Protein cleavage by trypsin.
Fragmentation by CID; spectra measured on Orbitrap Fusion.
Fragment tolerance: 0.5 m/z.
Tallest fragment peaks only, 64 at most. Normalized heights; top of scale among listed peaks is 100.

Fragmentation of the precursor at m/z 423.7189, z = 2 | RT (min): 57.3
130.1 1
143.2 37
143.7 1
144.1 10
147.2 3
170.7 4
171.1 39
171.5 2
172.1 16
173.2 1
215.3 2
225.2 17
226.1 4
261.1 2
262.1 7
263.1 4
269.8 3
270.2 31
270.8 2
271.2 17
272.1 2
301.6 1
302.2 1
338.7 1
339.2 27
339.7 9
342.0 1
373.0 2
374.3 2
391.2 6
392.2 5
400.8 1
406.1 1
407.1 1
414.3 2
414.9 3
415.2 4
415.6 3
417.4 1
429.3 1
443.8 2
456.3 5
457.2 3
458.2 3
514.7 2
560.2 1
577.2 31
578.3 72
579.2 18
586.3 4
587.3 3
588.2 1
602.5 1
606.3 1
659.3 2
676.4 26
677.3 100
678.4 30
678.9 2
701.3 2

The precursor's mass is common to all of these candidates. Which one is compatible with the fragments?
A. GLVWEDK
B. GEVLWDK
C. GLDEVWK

Choose A, GLVWEDK.

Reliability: firm
Peak assignments: b2 at 171.1, a2 at 143.2, y4 at 577.2, b3 at 270.2, y5 at 676.4, y2 at 262.1, y3 at 391.2, b4 at 456.3, y1 at 147.2, y5-NH3 at 659.3